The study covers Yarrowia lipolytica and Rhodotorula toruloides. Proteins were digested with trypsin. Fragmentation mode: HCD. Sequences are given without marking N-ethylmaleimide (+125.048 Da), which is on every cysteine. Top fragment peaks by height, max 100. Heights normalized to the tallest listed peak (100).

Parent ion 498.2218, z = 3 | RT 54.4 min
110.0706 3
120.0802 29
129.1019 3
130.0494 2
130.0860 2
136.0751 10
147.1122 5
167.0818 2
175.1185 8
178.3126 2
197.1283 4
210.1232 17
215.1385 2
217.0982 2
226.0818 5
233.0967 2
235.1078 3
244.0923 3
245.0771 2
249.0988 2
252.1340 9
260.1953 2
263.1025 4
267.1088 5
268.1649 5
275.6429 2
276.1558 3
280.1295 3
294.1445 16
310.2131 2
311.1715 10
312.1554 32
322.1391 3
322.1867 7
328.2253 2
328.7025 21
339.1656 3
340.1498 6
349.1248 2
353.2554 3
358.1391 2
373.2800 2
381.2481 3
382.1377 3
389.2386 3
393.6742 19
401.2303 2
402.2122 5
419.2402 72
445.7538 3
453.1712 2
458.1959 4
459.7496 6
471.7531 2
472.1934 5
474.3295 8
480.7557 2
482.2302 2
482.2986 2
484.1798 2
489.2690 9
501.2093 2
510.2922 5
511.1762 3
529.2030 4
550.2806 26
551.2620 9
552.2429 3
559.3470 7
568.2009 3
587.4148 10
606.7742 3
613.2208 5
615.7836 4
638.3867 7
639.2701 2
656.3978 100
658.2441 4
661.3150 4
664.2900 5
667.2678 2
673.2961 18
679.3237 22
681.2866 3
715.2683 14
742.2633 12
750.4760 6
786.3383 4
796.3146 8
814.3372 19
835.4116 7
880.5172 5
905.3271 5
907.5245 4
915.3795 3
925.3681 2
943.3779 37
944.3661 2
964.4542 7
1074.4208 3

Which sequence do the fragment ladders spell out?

At charge 3+, a precursor m/z of 498.2218 gives a neutral mass of 1491.644 Da.

y ladder as read from the C-terminus, with water plus a proton (19.018) as the base:
y1 175.1185: +156.1007 = R
y2 322.1867: +147.0682 = F
y3 419.2402: +97.0535 = P
y4 550.2806: +131.0404 = M
y5 679.3237: +129.0431 = E
y 835.4116: +156.0879 = maybe R, or G + V; order not shown
y 964.4542: +129.0426 = E
Intact peptide (MH+) less the final y ion: 528.20 = a gap, left open

Start at 1.007 (a proton) and follow the b series from the N-terminus:
b2 263.1025: +262.0952 = maybe D + F, or M + M; order not shown
b4 529.2030: +266.1005 = maybe E + H; order not shown
b5 658.2441: +129.0411 = E
b6 715.2683: +57.0242 = G
b7 814.3372: +99.0689 = V
b8 943.3779: +129.0407 = E
b9 1074.4208: +131.0429 = M
The gap from the last b ion to the whole peptide (MH+, less water) is 400.22, which corresponds to a gap, left open

Together the steps give [gap 262.0952][gap 266.1005]EGVEMPFR, with each open stretch written as its mass.

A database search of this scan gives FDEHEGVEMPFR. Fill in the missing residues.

- FD: calculated 262.095, observed 262.0952
- EH: calculated 266.102, observed 266.1005
Its calculated mass is 1491.645 Da, and the precursor gives 1491.644.

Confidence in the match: 99%
Assigned peaks:
- y1, 175.1185
- y2, 322.1867
- y3, 419.2402
- y3^2, 210.1232
- y4, 550.2806
- y4^2, 275.6429
- y5, 679.3237
- y7, 835.4116
- y8, 964.4542
- y9^2, 551.2620
- y10^2, 615.7836
- y11^2, 673.2961
- b2, 263.1025
- b4, 529.2030
- b5, 658.2441
- b6, 715.2683
- b6^2, 358.1391
- b7, 814.3372
- b8, 943.3779
- b8^2, 472.1934
- b9, 1074.4208
- y3-H2O, 401.2303
- y3-NH3, 402.2122
- y5-H2O, 661.3150
- y10-H2O^2, 606.7742
- y11-H2O^2, 664.2900
- b8-H2O, 925.3681
- a2, 235.1078
- a4, 501.2093
- a7, 786.3383
- a8, 915.3795
- int. DE, 245.0771
- int. EH-H2O, 249.0988
- int. EH, 267.1088
- int. DEH, 382.1377
- int. EHEG, 453.1712
- int. DEHE, 511.1762
- imm(H), 110.0706
- imm(F), 120.0802